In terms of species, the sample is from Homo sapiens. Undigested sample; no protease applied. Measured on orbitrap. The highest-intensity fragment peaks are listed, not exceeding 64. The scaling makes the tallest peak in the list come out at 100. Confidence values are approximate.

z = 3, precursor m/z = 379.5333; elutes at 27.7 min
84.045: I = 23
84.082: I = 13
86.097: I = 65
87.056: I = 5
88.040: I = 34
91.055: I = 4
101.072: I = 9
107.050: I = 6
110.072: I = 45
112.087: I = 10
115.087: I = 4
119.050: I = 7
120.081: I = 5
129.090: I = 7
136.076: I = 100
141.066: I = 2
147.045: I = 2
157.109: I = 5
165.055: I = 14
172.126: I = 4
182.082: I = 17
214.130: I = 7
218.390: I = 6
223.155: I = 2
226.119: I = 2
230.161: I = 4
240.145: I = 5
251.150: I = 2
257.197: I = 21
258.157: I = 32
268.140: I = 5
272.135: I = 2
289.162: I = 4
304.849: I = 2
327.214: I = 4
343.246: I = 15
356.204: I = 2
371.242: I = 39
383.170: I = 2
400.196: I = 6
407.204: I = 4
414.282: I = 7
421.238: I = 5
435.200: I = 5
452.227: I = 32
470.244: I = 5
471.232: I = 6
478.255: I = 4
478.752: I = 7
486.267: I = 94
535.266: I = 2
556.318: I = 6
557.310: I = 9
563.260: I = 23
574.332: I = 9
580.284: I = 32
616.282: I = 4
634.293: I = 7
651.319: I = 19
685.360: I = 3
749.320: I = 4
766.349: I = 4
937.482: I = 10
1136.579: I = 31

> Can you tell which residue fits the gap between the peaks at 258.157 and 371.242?
Taking the difference yields 113.085, in agreement with leucine or isoleucine (L/I), residue mass 113.084.

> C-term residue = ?
It is tyrosine (Y).

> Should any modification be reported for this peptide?
None.

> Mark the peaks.
182.08	y1 +Y
452.23	y3 +RN
580.28	y4 +Q
651.32	y5 +A
766.35	y6 +D
258.16	b2 +RT
371.24	b3 +L
486.27	b4 +D
557.31	b5 +A
685.36	b6 +Q
421.24	b7^2 +R
478.26	b8^2 +N
435.20	y3-NH3
563.26	y4-NH3
634.29	y5-NH3
749.32	y6-NH3
240.15	b2-H2O
230.16	a2
343.25	a3
1136.58	precursor
356.20	internal AQR
470.24	internal AQRN
471.23	internal DAQR
84.05	immonium Q-NH3
86.10	immonium L/I
87.06	immonium N
88.04	immonium D
101.07	immonium Q
112.09	immonium R-NH3
136.08	immonium Y

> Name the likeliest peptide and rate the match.
RTLDAQRNY, 99%

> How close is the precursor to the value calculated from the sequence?
Against the calculated m/z of 379.5317, the error is +4.1 ppm.

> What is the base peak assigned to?
For m/z 136.076, the assignment is immonium Y: the immonium ion of tyrosine.

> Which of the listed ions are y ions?
y1, y3, y4, y5 and y6.

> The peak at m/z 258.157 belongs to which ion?
Assignment for m/z 258.157: b2, i.e. the first 2 residues (RT), charge 1+.